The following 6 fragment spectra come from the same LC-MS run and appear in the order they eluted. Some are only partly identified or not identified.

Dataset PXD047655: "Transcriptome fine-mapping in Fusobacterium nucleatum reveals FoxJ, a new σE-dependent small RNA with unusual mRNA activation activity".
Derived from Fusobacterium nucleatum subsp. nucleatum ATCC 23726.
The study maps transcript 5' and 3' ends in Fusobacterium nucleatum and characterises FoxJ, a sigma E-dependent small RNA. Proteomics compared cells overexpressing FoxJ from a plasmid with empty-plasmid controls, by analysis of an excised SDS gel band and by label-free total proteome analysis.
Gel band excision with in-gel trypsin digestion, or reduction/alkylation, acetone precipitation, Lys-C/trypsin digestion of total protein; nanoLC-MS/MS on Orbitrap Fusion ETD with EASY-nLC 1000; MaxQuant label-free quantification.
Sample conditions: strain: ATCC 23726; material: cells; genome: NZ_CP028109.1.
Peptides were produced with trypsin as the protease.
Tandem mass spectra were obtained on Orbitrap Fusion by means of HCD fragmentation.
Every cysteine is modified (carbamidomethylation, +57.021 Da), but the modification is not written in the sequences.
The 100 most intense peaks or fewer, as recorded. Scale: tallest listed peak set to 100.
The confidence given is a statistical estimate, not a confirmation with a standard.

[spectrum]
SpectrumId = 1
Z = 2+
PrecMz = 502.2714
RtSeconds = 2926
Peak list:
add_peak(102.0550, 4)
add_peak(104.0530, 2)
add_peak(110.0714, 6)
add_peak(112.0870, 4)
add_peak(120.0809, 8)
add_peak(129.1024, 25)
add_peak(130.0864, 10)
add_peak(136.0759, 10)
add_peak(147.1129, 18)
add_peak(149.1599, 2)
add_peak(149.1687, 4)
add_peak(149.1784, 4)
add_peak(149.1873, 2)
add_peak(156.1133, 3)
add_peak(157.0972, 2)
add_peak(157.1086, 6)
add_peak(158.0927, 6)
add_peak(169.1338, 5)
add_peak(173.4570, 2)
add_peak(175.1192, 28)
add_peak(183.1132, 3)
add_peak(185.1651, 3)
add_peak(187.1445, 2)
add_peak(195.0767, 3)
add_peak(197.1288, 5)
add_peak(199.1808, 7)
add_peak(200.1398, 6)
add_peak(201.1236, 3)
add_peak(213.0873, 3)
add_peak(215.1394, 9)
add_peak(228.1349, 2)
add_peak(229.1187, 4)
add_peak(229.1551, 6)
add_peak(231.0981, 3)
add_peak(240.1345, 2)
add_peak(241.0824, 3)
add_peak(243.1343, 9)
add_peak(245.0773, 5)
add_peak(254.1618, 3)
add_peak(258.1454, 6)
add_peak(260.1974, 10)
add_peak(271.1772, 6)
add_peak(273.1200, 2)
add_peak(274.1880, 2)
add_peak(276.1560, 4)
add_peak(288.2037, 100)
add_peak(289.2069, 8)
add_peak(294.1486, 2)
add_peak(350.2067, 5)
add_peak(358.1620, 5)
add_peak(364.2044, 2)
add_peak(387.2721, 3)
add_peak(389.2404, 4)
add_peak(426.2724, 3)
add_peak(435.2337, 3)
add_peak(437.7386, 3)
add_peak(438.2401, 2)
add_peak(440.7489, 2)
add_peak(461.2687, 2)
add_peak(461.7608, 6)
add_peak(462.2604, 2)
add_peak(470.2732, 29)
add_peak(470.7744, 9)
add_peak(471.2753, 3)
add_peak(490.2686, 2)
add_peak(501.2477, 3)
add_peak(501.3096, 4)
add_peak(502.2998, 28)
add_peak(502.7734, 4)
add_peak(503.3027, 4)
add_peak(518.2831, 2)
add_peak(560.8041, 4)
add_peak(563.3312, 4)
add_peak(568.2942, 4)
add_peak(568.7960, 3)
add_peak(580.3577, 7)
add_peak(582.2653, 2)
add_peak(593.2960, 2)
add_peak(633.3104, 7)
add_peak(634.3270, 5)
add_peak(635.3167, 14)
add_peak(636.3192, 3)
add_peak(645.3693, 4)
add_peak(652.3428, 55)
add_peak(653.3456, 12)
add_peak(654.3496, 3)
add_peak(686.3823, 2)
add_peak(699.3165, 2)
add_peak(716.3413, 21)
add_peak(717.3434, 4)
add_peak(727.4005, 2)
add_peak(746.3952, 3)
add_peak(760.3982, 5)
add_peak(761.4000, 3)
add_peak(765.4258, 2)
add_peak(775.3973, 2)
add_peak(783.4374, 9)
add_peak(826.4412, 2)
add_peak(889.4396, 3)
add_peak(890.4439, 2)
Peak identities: [(147.1129, "y1"), (276.1560, "y2"), (389.2404, "y3"), (518.2831, "y4"), (243.1343, "b2"), (129.1024, "y1-H2O"), (130.0864, "y1-NH3"), (258.1454, "y2-H2O"), (215.1394, "a2"), (102.0550, "imm. E")]
Proposed sequence: IEIEEIEK at M+1
ID confidence: 0.90
Also possible: none

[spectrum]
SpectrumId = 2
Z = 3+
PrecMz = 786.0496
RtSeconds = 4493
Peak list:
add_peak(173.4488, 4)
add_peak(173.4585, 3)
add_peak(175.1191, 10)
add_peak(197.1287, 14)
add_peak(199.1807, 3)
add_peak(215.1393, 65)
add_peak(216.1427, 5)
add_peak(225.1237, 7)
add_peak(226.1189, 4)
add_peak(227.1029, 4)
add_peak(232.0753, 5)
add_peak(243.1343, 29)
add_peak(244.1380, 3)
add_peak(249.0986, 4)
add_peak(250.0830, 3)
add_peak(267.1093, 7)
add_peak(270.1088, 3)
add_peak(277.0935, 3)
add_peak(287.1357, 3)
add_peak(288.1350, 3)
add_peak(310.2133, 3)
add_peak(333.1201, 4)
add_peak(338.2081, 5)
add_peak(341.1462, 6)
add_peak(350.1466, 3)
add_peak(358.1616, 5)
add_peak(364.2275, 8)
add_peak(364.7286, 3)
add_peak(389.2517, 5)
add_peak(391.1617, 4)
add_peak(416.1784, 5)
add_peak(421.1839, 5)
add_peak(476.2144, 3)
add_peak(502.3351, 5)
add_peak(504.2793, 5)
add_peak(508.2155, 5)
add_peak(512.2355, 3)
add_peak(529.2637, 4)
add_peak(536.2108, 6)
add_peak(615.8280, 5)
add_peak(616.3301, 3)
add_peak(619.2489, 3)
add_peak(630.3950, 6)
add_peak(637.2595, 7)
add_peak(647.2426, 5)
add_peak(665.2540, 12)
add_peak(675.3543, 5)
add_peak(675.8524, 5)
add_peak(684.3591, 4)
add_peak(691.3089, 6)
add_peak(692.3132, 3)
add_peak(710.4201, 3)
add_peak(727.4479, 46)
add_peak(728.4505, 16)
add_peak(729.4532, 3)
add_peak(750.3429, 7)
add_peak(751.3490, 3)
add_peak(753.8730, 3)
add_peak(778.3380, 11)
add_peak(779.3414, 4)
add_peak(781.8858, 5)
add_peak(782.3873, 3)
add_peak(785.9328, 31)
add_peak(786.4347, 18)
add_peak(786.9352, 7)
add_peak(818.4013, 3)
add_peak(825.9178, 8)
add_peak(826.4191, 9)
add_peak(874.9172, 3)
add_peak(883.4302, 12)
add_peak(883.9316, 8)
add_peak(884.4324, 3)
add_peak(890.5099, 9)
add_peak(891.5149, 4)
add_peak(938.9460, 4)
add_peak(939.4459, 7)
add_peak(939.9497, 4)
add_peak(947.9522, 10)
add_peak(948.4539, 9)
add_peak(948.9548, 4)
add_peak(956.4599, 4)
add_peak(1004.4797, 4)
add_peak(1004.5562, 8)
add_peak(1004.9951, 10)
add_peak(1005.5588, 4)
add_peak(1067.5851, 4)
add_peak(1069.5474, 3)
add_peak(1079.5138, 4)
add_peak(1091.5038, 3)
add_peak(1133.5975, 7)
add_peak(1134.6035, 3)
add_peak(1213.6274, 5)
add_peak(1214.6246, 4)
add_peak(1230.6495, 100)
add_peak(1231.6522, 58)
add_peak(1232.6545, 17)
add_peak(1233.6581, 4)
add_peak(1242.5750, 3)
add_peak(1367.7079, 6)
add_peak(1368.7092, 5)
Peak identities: none made
Proposed sequence: no confident match

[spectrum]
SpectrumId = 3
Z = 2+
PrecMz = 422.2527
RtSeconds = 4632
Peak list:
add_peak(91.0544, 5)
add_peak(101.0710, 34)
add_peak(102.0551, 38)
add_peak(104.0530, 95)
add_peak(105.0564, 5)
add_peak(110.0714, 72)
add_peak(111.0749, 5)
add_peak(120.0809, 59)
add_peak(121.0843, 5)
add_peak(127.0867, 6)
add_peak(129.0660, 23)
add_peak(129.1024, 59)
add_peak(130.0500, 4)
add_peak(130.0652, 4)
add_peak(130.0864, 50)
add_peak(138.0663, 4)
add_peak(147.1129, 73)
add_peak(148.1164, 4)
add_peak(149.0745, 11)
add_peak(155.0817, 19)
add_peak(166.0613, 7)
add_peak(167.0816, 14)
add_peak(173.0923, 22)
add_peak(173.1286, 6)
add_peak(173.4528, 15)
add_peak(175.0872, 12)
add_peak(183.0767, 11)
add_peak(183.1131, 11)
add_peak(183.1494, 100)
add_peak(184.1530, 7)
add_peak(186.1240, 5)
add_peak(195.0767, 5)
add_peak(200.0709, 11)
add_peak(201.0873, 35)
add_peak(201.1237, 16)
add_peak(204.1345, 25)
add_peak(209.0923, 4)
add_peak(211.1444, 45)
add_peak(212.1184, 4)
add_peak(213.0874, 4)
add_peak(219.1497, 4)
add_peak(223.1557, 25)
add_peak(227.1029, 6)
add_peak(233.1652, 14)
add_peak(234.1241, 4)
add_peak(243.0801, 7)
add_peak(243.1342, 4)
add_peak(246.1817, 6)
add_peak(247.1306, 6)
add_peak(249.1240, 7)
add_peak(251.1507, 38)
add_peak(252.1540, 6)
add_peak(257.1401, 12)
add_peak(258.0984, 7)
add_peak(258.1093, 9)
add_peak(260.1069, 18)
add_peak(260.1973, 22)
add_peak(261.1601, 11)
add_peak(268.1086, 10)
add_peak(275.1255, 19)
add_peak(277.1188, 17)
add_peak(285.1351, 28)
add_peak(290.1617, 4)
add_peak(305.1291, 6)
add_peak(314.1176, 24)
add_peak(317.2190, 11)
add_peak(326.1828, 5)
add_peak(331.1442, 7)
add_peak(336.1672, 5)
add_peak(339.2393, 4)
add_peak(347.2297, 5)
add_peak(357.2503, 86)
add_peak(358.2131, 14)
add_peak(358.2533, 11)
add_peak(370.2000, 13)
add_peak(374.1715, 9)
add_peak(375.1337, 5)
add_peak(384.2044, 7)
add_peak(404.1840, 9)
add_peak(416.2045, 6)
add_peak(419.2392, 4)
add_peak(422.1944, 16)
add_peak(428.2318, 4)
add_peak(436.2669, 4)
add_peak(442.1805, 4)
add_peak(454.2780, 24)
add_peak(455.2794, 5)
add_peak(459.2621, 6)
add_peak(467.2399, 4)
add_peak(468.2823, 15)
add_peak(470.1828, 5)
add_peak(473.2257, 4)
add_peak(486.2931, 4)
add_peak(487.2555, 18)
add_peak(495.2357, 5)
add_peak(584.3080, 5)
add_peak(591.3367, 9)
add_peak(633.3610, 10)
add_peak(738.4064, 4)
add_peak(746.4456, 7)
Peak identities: none made
Proposed sequence: unknown

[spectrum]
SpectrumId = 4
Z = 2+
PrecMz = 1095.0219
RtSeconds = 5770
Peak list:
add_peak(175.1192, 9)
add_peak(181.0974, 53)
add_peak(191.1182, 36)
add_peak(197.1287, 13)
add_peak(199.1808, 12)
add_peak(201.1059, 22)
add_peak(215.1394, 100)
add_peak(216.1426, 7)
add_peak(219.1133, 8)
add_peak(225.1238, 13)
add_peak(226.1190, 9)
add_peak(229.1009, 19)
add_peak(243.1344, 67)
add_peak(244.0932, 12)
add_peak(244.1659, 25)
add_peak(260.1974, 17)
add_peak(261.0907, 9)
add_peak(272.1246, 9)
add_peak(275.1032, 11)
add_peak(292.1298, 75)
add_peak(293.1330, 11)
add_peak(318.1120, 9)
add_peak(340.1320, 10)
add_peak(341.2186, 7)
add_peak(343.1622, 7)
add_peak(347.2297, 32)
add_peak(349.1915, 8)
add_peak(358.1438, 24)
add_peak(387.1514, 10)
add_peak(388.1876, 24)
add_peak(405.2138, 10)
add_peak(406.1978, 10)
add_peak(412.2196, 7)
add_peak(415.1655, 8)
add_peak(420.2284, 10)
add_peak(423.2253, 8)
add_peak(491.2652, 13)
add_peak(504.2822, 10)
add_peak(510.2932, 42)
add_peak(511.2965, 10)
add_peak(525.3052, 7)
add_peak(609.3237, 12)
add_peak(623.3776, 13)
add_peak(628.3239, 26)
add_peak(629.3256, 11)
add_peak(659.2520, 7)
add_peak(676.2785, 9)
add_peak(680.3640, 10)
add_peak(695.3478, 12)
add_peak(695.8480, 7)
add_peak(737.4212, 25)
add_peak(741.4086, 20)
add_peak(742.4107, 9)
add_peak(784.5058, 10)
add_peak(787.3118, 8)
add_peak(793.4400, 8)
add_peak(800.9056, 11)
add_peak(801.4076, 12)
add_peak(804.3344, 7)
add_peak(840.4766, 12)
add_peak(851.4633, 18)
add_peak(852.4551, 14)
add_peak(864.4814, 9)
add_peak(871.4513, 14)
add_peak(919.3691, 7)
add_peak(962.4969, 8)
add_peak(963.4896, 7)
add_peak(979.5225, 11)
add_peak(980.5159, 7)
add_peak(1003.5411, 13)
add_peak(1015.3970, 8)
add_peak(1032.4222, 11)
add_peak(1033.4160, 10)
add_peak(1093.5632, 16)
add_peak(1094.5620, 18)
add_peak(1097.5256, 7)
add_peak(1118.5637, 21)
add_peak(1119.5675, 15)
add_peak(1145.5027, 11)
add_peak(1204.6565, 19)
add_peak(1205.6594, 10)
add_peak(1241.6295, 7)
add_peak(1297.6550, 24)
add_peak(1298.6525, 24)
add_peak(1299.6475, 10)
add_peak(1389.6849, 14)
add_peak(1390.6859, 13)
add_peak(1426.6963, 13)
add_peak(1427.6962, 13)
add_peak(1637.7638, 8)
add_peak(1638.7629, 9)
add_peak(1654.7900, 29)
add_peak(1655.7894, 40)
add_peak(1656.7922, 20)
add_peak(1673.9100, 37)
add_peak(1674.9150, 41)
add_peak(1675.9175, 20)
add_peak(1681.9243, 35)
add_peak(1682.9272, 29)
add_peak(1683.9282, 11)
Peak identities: none made
Proposed sequence: unidentified
Some peaks fit a peptide that may have been co-isolated: EIYQPMEGFNQNNIYSLK, 2+, precursor 1094.53. Ions: b2 243.1344, y2 260.1974, y3 347.2297, b3 406.1978, y4 510.2932, y5 623.3776, y6 737.4212, y7 851.4633, y8 979.5225, y9 1093.5632, y11 1297.6550, y12 1426.6963, y14 1654.7900

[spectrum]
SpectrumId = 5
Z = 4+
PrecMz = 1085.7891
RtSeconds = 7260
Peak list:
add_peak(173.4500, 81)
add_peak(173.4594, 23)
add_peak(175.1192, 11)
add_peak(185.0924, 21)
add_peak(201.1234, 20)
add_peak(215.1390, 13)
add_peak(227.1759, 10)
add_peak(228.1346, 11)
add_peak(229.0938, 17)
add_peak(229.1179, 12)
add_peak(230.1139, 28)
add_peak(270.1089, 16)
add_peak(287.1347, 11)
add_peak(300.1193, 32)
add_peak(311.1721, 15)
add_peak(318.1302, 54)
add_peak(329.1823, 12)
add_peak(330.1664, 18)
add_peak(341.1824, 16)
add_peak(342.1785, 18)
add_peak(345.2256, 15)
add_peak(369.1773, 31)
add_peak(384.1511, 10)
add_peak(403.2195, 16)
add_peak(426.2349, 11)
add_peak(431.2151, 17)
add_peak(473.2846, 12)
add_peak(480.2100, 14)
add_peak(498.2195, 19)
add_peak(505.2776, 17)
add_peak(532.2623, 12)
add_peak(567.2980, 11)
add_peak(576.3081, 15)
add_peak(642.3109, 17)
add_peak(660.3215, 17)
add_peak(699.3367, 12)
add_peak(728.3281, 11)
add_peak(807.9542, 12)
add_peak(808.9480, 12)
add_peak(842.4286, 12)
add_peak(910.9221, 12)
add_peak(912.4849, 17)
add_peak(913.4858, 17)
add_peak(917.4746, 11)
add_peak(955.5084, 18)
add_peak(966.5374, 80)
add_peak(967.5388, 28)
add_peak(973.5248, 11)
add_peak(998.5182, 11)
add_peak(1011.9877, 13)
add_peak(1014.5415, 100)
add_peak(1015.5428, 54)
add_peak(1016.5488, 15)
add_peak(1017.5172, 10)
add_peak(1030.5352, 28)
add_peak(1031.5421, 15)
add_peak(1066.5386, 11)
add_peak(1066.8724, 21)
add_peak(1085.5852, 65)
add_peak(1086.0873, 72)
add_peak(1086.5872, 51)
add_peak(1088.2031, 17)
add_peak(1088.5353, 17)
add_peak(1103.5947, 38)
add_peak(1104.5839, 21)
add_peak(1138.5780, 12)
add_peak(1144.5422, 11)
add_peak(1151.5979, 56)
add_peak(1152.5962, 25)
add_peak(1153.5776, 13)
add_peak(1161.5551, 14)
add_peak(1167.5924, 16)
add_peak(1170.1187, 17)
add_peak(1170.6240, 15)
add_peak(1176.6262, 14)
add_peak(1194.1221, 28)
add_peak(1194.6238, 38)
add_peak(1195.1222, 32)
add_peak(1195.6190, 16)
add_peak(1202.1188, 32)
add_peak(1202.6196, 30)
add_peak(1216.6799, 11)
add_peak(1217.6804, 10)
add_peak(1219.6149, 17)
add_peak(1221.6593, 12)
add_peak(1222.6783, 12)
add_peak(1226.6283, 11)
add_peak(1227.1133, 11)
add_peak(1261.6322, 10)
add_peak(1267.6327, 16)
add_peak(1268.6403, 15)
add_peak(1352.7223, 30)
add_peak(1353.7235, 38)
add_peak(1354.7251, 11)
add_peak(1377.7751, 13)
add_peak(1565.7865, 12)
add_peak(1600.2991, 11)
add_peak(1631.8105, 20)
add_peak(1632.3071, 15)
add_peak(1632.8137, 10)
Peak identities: none made
Proposed sequence: not identified

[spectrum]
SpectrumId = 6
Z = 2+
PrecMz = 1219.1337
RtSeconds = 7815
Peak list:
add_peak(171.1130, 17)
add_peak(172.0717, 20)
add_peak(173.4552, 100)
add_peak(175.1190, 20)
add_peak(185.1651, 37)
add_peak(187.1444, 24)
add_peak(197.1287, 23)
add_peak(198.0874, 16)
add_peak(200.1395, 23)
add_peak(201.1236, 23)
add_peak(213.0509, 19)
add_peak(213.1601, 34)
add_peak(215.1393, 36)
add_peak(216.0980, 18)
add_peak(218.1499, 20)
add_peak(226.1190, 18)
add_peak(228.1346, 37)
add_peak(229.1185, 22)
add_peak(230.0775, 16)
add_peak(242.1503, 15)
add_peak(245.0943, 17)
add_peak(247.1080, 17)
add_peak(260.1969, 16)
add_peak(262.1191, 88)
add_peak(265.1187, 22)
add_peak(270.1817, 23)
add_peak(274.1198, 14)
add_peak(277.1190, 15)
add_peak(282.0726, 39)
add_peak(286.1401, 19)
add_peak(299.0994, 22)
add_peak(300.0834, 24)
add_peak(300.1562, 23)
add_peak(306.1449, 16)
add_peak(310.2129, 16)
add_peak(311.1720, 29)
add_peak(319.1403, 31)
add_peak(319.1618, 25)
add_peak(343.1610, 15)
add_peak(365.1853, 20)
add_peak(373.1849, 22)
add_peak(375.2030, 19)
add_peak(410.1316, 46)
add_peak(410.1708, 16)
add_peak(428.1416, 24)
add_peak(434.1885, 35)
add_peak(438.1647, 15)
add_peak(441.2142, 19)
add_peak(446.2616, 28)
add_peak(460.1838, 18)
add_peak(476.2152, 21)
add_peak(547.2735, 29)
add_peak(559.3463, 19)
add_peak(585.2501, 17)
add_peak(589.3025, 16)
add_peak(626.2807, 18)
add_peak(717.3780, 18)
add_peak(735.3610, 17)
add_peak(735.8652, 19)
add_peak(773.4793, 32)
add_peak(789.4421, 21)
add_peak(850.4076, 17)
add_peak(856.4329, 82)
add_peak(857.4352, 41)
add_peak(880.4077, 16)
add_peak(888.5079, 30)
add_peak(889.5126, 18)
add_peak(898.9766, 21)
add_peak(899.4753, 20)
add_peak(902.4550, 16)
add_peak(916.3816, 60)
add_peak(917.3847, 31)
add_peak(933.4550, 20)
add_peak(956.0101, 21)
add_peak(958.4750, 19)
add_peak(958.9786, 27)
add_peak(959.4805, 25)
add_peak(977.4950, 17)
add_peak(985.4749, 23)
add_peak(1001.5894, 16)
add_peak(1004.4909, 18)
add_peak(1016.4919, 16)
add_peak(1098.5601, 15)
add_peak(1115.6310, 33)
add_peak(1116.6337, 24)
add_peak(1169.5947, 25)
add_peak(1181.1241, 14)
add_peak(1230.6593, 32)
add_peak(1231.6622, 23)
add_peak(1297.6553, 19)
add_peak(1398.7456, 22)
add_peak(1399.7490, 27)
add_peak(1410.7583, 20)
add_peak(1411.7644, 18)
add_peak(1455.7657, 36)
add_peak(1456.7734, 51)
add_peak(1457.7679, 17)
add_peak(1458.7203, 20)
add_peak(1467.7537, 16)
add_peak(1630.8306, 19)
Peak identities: none made
Proposed sequence: no peptide assigned